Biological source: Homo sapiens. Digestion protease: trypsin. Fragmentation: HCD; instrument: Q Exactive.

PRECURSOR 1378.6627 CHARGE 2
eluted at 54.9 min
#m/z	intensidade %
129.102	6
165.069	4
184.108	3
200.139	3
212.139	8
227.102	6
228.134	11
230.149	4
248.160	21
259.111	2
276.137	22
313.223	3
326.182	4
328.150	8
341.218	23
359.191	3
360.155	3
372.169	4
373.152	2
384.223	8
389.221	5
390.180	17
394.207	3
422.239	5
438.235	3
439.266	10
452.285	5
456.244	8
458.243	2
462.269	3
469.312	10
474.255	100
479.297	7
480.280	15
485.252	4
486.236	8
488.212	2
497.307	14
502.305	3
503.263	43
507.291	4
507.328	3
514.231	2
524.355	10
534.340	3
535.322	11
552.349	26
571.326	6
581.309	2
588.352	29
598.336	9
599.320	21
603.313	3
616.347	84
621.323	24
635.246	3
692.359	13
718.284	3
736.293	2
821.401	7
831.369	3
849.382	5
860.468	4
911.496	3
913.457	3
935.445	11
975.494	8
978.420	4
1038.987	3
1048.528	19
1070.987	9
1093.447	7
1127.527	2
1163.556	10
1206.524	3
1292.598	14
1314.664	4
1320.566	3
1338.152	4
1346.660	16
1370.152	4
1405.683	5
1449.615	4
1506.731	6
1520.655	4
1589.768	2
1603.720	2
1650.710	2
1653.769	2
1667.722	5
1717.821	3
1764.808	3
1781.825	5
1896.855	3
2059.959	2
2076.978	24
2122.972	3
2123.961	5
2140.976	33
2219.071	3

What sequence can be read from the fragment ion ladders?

The neutral mass of the precursor (m/z 1378.6627, 2+) is 2755.311 Da.

Series: y; read from: C-terminus; start: water plus a proton (19.018):
y2 248.160: +229.142 = a mass that would fit K + T
y4 474.255: +226.095 = a mass that would fit E + P
y5 621.323: +147.068 = F
y6 692.359: +71.036 = A
y7 821.401: +129.042 = E
y8 935.445: +114.044 = N
y9 1048.528: +113.083 = L/I
y10 1163.556: +115.028 = D
y11 1292.598: +129.042 = E
y12 1405.683: +113.085 = L/I
y13 1506.731: +101.048 = T
y14 1653.769: +147.038 = M(+15.99)
y15 1781.825: +128.056 = Q
y16 1896.855: +115.030 = D
y18 2140.976: +244.121 = a mass that would fit F + P, or L/I + M
From the end of the y ladder to the whole peptide (MH+): 615.34 = a gap, left open

For the b series, read from the N-terminus and start from a proton (1.007):
b2 276.137: +275.130 = a mass that would fit F + Q, or K + M(+15.99)
b3 390.180: +114.043 = N
b4 503.263: +113.083 = L/I
b5 616.347: +113.084 = L/I
b7 860.468: +244.121 = a mass that would fit F + P, or L/I + M
b8 975.494: +115.026 = D

The steps fix [275.130]NLL[244.121]DQM[Oxidation]TLEDLNEAF[226.095][229.142], where a mass stands for residues that they leave open. Leu and Ile weigh the same, so both are written L.

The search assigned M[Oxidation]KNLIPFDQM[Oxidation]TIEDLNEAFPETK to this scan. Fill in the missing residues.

275.130 Da is M[Oxidation]K, whose residues add up to 275.130.
244.121 Da is PF, whose residues add up to 244.121.
226.095 Da is PE, whose residues add up to 226.095.
229.142 Da is TK, whose residues add up to 229.143.
Whole peptide: calculated 2755.308 Da, measured 2755.311.

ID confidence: confident
Ion assignments: 129.102: y1-H2O+, 200.139: internal NL-CO, 212.139: b2-CH4SO+, 227.102: internal PE, 228.134: internal NL, 230.149: y2-H2O+, 248.160: y2+, 259.111: b2-NH3+, 276.137: b2+, 326.182: b3-CH4SO+, 328.150: internal PET, 341.218: internal NLI, 359.191: y3-H2O+, 360.155: internal PFD, 372.169: b3-H2O+, 373.152: b3-NH3+, 390.180: b3+, 439.266: b4-CH4SO+, 456.244: y4-H2O+, 469.312: internal KNLI, 474.255: y4+, 485.252: b4-H2O+, 486.236: b4-NH3+, 488.212: internal PFDQ, 503.263: b4+, 552.349: b5-CH4SO+, 588.352: a5+, 598.336: b5-H2O+, 599.320: b5-NH3+, 603.313: y5-H2O+, 616.347: b5+, 621.323: y5+, 635.246: internal PFDQM[Oxidation], 692.359: y6+, 736.293: internal PFDQM[Oxidation]T, 821.401: y7+, 860.468: b7+, 911.496: b8-CH4SO+, 935.445: y8+, 975.494: b8+, 1038.987: y18-CH4SO++, 1048.528: y9+, 1070.987: y18++, 1127.527: y19++, 1163.556: y10+, 1292.598: y11+, 1346.660: precursor-CH4SO++, 1370.152: precursor-NH3++, 1405.683: y12+, 1506.731: y13+, 1589.768: y14-CH4SO+, 1653.769: y14+, 1717.821: y15-CH4SO+, 1764.808: y15-NH3+, 1781.825: y15+, 1896.855: y16+, 2076.978: y18-CH4SO+, 2122.972: y18-H2O+, 2123.961: y18-NH3+, 2140.976: y18+, 2219.071: b19-CH4SO+